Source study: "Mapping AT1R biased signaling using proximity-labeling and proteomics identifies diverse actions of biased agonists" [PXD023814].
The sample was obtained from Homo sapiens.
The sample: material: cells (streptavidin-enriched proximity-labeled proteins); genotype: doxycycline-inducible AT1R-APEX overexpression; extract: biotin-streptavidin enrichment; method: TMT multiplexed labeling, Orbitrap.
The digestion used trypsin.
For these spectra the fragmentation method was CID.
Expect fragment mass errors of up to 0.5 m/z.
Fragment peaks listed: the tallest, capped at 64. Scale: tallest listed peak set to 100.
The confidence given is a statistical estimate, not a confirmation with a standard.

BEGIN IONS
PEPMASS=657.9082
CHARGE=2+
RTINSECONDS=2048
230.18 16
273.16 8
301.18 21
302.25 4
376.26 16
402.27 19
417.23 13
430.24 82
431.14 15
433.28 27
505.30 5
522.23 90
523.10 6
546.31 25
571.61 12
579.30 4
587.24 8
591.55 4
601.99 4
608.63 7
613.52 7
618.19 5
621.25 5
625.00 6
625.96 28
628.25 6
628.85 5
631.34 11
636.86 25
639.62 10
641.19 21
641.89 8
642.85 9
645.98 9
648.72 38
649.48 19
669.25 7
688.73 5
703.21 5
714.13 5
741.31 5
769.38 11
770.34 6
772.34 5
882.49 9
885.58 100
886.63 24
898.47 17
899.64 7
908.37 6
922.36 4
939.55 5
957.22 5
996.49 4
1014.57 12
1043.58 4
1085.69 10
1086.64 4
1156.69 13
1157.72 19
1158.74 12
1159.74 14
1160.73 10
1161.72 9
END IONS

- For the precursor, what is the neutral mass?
  In daltons, 1313.802, from (m/z − 1.00728) × 2.

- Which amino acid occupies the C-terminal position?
  Residue: lysine (K).

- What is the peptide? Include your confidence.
  (+229.16)-AEPEILGK(+229.16)
Confidence: 0.95

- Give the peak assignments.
  273.16 = a1 | 301.18 = b1 | 376.26 = y1 | 402.27 = a2 | 430.24 = b2 | 431.14 = b2 M+1 | 433.28 = y2 | 546.31 = y3 | 628.25 = a4 | 648.72 = precursor-H2O^2+ | 769.38 = b5 | 770.34 = b5 M+1 | 882.49 = b6 | 885.58 = y6 | 886.63 = y6 M+1 | 939.55 = b7 | 996.49 = y7-H2O | 1014.57 = y7

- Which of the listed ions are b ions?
  b1, b2, b5, b6 and b7.

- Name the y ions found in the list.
  y1, y2, y3, y6 and y7.